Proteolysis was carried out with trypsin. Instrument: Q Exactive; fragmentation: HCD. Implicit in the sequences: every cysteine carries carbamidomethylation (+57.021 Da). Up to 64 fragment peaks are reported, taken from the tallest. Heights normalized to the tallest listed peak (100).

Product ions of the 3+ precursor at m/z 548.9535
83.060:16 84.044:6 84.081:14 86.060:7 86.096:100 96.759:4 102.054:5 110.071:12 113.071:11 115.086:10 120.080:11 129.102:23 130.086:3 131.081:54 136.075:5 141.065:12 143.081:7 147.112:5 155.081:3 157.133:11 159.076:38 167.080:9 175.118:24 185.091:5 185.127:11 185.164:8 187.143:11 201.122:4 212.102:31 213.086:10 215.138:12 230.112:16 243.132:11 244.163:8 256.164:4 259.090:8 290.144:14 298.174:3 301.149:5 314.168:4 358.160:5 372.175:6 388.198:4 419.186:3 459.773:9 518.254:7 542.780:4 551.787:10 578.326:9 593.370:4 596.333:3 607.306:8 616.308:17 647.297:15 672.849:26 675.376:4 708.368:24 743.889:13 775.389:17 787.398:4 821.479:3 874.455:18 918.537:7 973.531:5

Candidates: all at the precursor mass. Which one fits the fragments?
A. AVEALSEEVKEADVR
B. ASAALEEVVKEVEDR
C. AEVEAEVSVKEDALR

Result: B, ASAALEEVVKEVEDR. Matches among the b and y ions: 2 for A, 18 for B and 2 for C.

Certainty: 99%
Identified fragments: Imm-E-18 = 84.04, Imm-K-17 = 84.08, Imm-L/I = 86.10, Imm-E = 102.05, int(AA-28) = 115.09, a2 = 131.08, b2-18 = 141.07, int(AA) = 143.08, int(AL-28) = 157.13, b2 = 159.08, y1 = 175.12, int(AL) = 185.13, b3-18 = 212.10, int(LE-28) = 215.14, b3 = 230.11, int(LE) = 243.13, int(AAL) = 256.16, int(EE) = 259.09, y2 = 290.14, b4 = 301.15, int(ALE) = 314.17, int(EEV) = 358.16, int(LEE) = 372.18, y6(2+) = 388.20, y3 = 419.19, y4 = 518.25, y9-18(2+) = 542.78, y9(2+) = 551.79, y10-18(2+) = 607.31, y10(2+) = 616.31, y5 = 647.30, y11(2+) = 672.85, y12(2+) = 708.37, y13(2+) = 743.89, y6 = 775.39, y14(2+) = 787.40, y7 = 874.46, y8 = 973.53